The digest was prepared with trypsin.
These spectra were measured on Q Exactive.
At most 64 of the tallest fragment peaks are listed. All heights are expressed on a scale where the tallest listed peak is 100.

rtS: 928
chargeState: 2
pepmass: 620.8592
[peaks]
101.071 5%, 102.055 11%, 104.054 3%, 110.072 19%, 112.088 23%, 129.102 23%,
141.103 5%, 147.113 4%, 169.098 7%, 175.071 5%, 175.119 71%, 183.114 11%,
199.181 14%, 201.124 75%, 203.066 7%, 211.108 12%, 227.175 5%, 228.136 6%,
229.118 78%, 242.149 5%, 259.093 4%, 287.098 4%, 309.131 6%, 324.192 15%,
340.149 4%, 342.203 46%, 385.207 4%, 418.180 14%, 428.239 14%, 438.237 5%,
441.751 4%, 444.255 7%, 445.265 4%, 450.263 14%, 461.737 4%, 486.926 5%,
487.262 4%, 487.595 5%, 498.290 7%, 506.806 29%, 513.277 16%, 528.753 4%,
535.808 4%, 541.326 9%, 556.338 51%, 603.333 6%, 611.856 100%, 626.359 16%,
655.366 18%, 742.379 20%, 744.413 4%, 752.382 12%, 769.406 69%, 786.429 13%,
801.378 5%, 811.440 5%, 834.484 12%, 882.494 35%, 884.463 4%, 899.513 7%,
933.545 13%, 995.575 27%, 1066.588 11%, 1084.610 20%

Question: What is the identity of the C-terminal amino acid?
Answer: Arginine, i.e. R.

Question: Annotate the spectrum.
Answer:
mz,ion
175.119,y1
445.265,y3
786.429,y6
899.513,y7
450.263,y7(2+)
506.806,y8(2+)
556.338,y9(2+)
229.118,b2
342.203,b3
1066.588,b9
428.239,y3-NH3
541.326,y4-NH3
655.366,y5-NH3
769.406,y6-NH3
385.207,y6-NH3(2+)
882.494,y7-NH3
441.751,y7-NH3(2+)
995.575,y8-NH3
498.290,y8-NH3(2+)
211.108,b2-H2O
324.192,b3-H2O
102.055,a1
201.124,a2
611.856,precursor-H2O(2+)
199.181,int. LI-CO
227.175,int. LI
228.136,int. IN
112.088,immonium R-NH3

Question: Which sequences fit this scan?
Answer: EVLINNINRR [99%]